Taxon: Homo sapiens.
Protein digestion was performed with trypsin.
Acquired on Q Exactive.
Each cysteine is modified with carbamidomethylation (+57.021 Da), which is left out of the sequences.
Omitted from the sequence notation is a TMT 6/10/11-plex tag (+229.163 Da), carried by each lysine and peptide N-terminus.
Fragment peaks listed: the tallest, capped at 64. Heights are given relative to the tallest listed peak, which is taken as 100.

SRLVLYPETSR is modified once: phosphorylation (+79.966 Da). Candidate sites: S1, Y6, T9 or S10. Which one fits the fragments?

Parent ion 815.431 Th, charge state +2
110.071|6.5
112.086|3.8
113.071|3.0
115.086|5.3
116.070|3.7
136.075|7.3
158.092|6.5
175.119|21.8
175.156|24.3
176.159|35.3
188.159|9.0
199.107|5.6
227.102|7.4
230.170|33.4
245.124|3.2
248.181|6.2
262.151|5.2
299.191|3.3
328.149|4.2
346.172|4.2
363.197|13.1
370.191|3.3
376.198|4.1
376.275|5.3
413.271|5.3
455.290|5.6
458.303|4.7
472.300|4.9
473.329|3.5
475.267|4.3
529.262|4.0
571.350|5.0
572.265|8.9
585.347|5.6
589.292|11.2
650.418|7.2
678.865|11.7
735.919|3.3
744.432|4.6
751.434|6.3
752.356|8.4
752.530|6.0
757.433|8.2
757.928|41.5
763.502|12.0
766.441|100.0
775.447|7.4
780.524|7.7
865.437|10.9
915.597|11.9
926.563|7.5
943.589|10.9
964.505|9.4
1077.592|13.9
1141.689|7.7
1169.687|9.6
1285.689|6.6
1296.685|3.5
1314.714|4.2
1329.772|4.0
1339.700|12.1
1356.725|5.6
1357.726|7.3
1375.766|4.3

S1 carries the modification: S[+79.9663]RLVLYPETSR. The assignment to S1 agrees with y7 at 865.437, y8 at 964.505 and y9 at 1077.592, while the assignment to Y6 does not. Take y3 at 363.197, y5 at 589.292 and y9 at 1077.592: this evidence fits S1 and not T9. When tested against y3 at 363.197, y5 at 589.292 and y9 at 1077.592, the placement at S1 holds and the placement at S10 does not.

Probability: 0.99
Ions assigned:
- precursor-H3PO4++, 766.441
- intact tag, 230.170
- y1, 175.119
- y9, 1077.592
- y3, 363.197
- y5, 589.292
- b6-H3PO4, 943.589
- y7, 865.437
- b8-H3PO4, 1169.687
- y8, 964.505
- y5-NH3, 572.265
- y6, 752.356
- b5-H3PO4, 780.524
- internal PE, 227.102
- Y immonium, 136.075
- y1-NH3, 158.092
- b2-H3PO4, 455.290
- b8-H3PO4++, 585.347
- internal PE-CO, 199.107
- y2, 262.151
- b6-H3PO4++, 472.300
- internal PET, 328.149
- y3-NH3, 346.172
- R-NH3 immonium, 112.086
- y2-NH3, 245.124